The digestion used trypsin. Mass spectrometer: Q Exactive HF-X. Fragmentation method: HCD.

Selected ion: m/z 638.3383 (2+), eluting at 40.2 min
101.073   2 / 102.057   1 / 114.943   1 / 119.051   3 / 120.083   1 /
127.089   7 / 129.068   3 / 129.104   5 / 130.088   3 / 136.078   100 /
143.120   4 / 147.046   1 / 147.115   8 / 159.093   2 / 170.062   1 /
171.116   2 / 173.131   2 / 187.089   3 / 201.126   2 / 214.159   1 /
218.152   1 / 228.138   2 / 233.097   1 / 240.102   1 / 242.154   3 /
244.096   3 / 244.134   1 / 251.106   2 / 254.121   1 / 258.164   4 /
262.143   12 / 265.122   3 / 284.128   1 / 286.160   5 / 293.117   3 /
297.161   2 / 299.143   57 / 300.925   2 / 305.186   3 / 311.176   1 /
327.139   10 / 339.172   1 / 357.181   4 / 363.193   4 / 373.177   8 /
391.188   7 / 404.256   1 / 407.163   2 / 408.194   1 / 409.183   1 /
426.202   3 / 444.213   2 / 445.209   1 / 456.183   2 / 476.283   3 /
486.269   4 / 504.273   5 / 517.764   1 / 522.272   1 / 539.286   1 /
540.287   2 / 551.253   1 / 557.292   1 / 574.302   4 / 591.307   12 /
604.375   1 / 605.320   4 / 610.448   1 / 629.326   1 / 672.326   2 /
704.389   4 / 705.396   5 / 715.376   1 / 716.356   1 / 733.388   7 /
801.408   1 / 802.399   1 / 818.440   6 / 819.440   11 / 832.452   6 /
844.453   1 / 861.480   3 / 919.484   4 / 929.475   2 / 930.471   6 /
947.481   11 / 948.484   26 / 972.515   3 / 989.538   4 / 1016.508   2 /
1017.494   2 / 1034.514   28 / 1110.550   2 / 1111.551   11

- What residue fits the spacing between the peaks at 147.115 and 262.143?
  A difference of 115.028 is observed; it matches aspartate (D), residue mass 115.027.

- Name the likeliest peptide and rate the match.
  AGIN[Deamidated]SVQELTDK
Confidence in the match: 99%
Alternative assignments: none close

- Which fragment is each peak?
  [(101.07, "a2+"), (102.06, "E immonium"), (129.07, "b2+"), (129.10, "y1-H2O+"), (130.09, "y1-NH3+"), (147.12, "y1+"), (214.16, "a3+"), (242.15, "b3+"), (244.13, "y2-H2O+"), (262.14, "y2+"), (339.17, "b4-H2O+"), (357.18, "b4+"), (363.19, "y3+"), (373.18, "int. GIN[Deamidated]S"), (426.20, "b5-H2O+"), (444.21, "b5+"), (476.28, "y4+"), (517.76, "y9++"), (574.30, "y10++"), (605.32, "y5+"), (629.33, "precursor-H2O++"), (715.38, "y6-H2O+"), (716.36, "y6-NH3+"), (733.39, "y6+"), (832.45, "y7+"), (919.48, "y8+"), (1016.51, "y9-H2O+"), (1017.49, "y9-NH3+"), (1034.51, "y9+"), (1111.55, "b11-H2O+")]

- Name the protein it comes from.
  DNA-directed RNA polymerase subunit alpha (rpoA, A0A2R7ZUH6, Carnobacterium divergens), residues 269 to 280 (shared; other genes: 1).